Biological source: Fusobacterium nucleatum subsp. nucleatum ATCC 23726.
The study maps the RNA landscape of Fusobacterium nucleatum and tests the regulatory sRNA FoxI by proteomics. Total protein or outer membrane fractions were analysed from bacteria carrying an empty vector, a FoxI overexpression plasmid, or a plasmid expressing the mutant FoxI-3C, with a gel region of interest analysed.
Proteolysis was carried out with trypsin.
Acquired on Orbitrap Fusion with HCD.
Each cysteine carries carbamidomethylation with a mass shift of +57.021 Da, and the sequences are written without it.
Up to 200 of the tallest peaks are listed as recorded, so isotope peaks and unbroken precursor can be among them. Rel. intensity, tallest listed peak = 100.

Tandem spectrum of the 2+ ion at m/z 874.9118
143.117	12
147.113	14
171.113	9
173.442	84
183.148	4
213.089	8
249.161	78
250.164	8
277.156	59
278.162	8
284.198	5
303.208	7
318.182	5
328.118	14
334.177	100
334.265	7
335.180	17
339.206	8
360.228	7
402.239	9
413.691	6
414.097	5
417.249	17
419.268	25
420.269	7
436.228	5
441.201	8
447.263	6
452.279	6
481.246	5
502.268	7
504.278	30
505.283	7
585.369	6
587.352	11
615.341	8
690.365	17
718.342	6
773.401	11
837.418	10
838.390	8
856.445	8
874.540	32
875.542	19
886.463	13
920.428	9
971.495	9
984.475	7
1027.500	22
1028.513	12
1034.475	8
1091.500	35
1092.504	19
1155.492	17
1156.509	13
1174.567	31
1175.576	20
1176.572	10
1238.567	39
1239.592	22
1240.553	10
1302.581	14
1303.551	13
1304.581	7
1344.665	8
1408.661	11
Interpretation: YLGIFGNM(ox)M(ox)WSGGGVK
Chance of being right: 99%
Mods: oxidation on M8 and oxidation on M9 | Error: +1.6 ppm | Matched intensity: 54% | Species: Fusobacterium nucleatum | Precursor neutral mass: 1747.809 Da | Order not fixed by the main ion series: Y1-L2, G6-M9, G14-V15
Matched peaks: {"143.117": "internal LG-CO", "147.113": "y1", "171.113": "internal LG", "249.161": "a2", "250.164": "a2 13C", "277.156": "b2", "278.162": "b2 13C", "284.198": "internal LGI", "303.208": "y3", "318.182": "internal GIF", "334.177": "b3", "335.180": "b3 13C", "360.228": "y4", "417.249": "y5", "419.268": "a4", "420.269": "a4 13C", "447.263": "b4", "504.278": "y6", "505.283": "y6 13C", "690.365": "y7", "773.401": "y8-CH4SO", "1034.475": "y10-CH4SO", "1091.500": "y11-CH4SO", "1092.504": "y11-CH4SO 13C", "1155.492": "y11", "1238.567": "y12-CH4SO", "1302.581": "y12"}